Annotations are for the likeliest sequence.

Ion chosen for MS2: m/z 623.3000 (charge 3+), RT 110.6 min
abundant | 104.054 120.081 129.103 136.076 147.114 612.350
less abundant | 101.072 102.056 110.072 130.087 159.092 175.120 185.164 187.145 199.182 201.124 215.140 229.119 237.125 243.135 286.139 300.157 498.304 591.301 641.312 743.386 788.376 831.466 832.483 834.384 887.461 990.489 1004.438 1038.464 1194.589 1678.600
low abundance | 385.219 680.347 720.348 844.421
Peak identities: 147.11 -> y1 +K | 591.30 -> y5 | 720.35 -> y6 +E | 834.38 -> y7 +N | 1038.46 -> y9 +GF | 385.22 -> b3 +RID | 498.30 -> b4 +I | 612.35 -> b5 +N | 743.39 -> b6 +M | 129.10 -> y1-H2O | 130.09 -> y1-NH3 | 201.12 -> int ID-CO | 229.12 -> int ID | 102.06 -> immonium E | 104.05 -> immonium M | 120.08 -> immonium F
Match: RIDINMSGFNETDDLK (99%)
Modified residues: none
Bond coverage: 9 of 15
Source protein: Plastin-3 (PLS3, P13797)
Location: 320-335
Measured neutral mass: 1866.878 Da
Residues the ladder does not order: R1-D3, G8-F9, T12-L15

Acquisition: The origin of the sample is Homo sapiens. Sample conditions: strain: HMEC; material: cell line. Fragmentation was done with HCD.